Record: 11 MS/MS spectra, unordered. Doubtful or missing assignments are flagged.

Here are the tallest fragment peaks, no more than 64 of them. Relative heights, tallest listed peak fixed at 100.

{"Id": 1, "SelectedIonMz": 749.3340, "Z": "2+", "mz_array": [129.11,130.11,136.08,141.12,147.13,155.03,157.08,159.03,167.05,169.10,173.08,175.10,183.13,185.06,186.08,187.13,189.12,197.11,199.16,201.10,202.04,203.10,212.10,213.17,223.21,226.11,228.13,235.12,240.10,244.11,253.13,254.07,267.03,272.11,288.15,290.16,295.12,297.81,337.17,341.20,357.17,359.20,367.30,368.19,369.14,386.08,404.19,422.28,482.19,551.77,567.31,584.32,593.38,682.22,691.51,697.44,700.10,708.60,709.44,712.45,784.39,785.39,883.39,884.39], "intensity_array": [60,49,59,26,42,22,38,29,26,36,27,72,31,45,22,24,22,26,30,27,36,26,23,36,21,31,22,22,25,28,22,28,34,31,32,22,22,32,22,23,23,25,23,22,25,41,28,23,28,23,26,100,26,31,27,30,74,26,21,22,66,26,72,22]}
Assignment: NSDSIVSLPQS(ph)DR
Confidence: near certain, 98%
Runners-up: -
Modifications: phosphorylation on S11; Bond coverage: 5 of 12; Order not shown by the fragments: N1-S2, D3-S4, I5-L8, P9-S11
Labelled peaks: 157.08 y1-18 | 175.10 y1 | 185.06 b2-17 | 202.04 b2 | 290.16 y2 | 359.20 y3-98 | 386.08 b4-18 | 404.19 b4 | 584.32 y5-98 | 682.22 y5 | 697.44 y6-98 | 700.10 precursor-98^2 | 784.39 y7-98 | 785.39 y7-98 M+1 | 883.39 y8-98 | 884.39 y8-98 M+1

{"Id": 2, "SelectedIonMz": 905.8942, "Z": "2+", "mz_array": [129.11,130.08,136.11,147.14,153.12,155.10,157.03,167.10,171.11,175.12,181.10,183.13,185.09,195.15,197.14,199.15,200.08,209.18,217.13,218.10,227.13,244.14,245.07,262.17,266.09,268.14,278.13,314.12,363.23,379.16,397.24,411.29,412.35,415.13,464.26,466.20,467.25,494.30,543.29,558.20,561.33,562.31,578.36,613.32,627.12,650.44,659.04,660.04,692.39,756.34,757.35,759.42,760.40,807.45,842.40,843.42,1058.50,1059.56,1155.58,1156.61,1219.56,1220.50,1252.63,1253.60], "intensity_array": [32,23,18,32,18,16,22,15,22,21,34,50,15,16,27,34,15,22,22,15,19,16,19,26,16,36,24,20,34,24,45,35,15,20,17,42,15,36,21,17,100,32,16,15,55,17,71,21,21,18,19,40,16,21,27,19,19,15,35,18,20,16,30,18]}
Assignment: (ac)-SALT(ph)PPTDM(ox)PTPTTDK
Confidence: very likely, 95%
Runners-up: -
Modifications: acetylation on the N-terminus, phosphorylation on T4 and oxidation on M9; Bond coverage: 9 of 15; Order not shown by the fragments: S1-L3, P6-M9, P10-T11
Labelled peaks: 129.11 y1-18 | 147.14 y1 | 183.13 b2-18 | 244.14 y2-18 | 262.17 y2 | 314.12 b3 | 363.23 y3 | 397.24 b4-98 | 464.26 y4 | 494.30 b5-98 | 543.29 y5-18 | 561.33 y5 | 562.31 y5 M+1 | 659.04 y12^2 | 692.39 b7-98 | 759.42 y7 | 760.40 y7 M+1 | 807.45 b8-98 | 1219.56 y11 | 1220.50 y11 M+1

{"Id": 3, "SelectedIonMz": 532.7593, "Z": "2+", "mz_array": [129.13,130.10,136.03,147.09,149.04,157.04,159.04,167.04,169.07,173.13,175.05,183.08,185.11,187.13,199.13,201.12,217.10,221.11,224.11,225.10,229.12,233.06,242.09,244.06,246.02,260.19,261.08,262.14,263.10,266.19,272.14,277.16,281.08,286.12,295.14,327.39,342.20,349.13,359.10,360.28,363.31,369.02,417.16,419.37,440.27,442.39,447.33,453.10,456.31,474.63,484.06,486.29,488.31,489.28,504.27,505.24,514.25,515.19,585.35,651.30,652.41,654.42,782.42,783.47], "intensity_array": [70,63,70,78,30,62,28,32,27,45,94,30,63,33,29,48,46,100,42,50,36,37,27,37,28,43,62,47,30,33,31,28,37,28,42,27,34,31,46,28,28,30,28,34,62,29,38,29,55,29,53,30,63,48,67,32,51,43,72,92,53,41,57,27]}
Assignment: SPGAS(ph)PLLSR
Confidence: near certain, 99%
Runners-up: -
Modifications: phosphorylation on S5; Bond coverage: 5 of 9; Order not shown by the fragments: S1-P2, A4-S5, L7-S9
Labelled peaks: 157.04 a2 | 167.04 b2-18 | 175.05 y1 | 185.11 b2 | 224.11 b3-18 | 242.09 b3 | 295.14 b4-18 | 363.31 y7-98^2 | 484.06 precursor-98^2 | 488.31 y4 | 585.35 y5 | 654.42 y6-98 | 782.42 y8-98 | 783.47 y8-98 M+1

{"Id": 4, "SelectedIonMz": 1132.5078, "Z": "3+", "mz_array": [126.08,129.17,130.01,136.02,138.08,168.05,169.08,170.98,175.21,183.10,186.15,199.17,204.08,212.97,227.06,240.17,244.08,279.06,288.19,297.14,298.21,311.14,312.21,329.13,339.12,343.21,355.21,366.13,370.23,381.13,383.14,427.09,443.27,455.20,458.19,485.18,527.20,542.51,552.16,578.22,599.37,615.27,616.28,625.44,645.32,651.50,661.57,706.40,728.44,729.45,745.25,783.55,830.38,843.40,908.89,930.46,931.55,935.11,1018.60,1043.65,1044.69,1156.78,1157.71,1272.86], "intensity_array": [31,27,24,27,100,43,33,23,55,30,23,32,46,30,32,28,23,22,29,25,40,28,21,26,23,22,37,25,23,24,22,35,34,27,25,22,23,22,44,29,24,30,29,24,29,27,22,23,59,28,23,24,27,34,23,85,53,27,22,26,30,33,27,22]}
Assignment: no peptide assigned

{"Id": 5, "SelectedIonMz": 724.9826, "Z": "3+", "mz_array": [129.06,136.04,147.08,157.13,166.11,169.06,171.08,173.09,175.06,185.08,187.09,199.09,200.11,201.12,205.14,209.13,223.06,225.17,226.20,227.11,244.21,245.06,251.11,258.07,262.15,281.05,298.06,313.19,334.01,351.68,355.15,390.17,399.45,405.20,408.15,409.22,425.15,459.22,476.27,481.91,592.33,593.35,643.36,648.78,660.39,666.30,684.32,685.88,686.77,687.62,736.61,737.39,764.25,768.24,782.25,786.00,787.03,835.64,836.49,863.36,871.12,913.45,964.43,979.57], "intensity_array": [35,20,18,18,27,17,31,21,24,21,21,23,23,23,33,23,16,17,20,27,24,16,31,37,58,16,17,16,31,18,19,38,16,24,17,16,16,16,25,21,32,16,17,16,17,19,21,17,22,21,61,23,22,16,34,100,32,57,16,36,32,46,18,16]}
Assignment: no confident match

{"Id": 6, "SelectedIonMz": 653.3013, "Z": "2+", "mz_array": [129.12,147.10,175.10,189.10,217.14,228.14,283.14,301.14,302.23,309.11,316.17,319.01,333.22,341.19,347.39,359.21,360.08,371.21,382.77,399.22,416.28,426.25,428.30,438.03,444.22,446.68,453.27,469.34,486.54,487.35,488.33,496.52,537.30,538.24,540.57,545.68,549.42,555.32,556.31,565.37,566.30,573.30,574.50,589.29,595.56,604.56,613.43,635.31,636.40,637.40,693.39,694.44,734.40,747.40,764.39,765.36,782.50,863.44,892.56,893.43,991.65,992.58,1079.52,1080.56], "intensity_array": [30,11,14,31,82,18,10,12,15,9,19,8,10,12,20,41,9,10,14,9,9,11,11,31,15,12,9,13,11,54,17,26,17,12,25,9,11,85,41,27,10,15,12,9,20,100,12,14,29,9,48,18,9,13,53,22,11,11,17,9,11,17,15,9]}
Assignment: unidentified

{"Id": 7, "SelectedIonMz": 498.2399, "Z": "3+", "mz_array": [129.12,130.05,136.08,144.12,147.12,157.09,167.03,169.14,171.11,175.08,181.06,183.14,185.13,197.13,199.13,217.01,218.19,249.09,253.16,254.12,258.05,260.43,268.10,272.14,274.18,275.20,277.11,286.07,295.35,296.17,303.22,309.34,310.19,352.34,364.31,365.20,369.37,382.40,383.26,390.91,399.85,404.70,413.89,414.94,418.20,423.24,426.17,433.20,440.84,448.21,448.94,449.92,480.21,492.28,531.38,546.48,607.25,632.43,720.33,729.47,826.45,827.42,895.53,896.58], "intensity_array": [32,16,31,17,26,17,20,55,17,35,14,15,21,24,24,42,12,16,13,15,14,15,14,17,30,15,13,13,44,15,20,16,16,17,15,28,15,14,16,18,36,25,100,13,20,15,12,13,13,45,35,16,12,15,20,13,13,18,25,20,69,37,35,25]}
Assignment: ESSPVPS(ph)PTLDRK
Confidence: near certain, 99%
Runners-up: -
Modifications: phosphorylation on S7; Bond coverage: 8 of 12; Order not shown by the fragments: E1-S2, S3-P6
Labelled peaks: 129.12 y1-18 | 147.12 y1 | 217.01 b2 | 286.07 b3-18 | 303.22 y2 | 365.20 y6^2 or y9^3 | 399.85 y7-98^2 | 418.20 y3 | 448.94 y7^2 | 492.28 precursor-18^3 | 531.38 y4 | 632.43 y5 | 729.47 y6 | 895.53 y8-98 | 896.58 y8-98 M+1

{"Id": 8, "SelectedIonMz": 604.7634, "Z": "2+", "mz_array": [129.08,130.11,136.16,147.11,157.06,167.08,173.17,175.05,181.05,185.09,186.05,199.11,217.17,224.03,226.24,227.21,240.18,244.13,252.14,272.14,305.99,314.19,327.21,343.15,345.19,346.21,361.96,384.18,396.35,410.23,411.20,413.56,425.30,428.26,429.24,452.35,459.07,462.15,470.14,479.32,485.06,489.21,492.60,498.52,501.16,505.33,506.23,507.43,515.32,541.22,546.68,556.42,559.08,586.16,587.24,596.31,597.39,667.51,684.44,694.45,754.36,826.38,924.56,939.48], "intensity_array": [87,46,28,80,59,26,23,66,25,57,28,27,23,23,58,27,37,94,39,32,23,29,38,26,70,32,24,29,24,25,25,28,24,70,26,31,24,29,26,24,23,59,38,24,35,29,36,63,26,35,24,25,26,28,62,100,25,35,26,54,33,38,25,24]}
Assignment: DGPSSAPAT(ph)PTK
Confidence: very likely, 95%
Runners-up: -
Modifications: phosphorylation on T9; Bond coverage: 5 of 11; Order not shown by the fragments: D1-G2, S4-A6, P7-T9, P10-T11
Labelled peaks: 129.08 y1-18 | 147.11 y1 | 173.17 b2 | 252.14 b3-18 | 345.19 y3 | 428.26 y4-98 | 429.24 y4-98 M+1 | 470.14 y9^2 or y10-98^2 | 515.32 b6 | 667.51 y7-98 | 694.45 y6 | 754.36 y8-98 | 939.48 y9

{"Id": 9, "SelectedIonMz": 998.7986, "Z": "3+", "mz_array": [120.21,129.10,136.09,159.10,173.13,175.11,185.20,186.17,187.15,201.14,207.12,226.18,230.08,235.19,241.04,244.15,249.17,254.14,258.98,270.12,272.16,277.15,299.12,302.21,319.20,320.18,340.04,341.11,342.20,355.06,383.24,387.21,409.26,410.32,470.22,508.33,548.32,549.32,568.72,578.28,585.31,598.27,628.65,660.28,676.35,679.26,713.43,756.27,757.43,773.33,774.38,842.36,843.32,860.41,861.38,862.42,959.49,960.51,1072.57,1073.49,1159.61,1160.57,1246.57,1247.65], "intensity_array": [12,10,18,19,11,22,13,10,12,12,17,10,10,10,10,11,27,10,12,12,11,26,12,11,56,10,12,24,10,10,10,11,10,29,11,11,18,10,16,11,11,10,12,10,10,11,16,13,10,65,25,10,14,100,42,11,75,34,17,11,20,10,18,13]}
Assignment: no reliable match

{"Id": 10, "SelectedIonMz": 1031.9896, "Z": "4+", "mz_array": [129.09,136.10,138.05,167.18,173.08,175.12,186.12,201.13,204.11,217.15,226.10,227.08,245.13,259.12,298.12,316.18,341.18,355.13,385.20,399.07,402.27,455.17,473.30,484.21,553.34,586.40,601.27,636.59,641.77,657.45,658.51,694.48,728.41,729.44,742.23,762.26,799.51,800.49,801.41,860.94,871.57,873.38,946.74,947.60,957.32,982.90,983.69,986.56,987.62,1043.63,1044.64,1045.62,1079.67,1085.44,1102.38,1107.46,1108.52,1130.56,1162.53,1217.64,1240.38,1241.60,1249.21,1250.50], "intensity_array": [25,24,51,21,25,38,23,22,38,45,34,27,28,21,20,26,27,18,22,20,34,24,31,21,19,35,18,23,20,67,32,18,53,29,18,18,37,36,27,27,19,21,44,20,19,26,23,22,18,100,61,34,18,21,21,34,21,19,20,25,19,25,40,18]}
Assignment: unknown

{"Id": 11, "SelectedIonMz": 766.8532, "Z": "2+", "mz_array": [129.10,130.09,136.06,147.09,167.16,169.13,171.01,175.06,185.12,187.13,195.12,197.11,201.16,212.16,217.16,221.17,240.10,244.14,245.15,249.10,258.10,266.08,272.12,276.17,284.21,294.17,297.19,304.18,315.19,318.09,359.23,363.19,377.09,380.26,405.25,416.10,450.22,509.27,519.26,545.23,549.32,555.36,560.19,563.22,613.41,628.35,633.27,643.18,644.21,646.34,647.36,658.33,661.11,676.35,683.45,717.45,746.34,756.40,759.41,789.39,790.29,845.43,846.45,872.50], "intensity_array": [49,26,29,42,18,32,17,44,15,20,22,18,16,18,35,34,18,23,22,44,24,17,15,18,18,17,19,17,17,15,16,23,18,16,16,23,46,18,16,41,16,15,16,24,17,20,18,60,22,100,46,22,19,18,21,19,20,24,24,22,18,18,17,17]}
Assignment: (pyro)-QHS(ph)SGTLLPVSSEK
Confidence: very likely, 95%
Runners-up: -
Modifications: cyclisation to pyroglutamate on the N-terminus and phosphorylation on S3; Bond coverage: 11 of 13; Order not shown by the fragments: Q1-H2, S4-G5
Labelled peaks: 129.10 y1-18 | 147.09 y1 | 221.17 a2 | 249.10 b2 | 258.10 y2-18 | 276.17 y2 | 318.09 b3-98 | 363.19 y3 | 380.26 y7^2 | 405.25 b4-98 | 416.10 b3 | 450.22 y4 | 549.32 y5 | 560.19 b5 | 563.22 b6-98 | 628.35 y6-18 | 633.27 a6 | 643.18 b6-18 | 646.34 y6 | 647.36 y6 M+1 | 661.11 b6 | 676.35 b7-98 | 759.41 y7 | 789.39 b8-98 | 872.50 y8

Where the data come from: The sample was prepared from Mus musculus. Instrument of acquisition: Orbitrap Fusion Lumos. Fragment masses are of low resolution, good to about 0.5 m/z.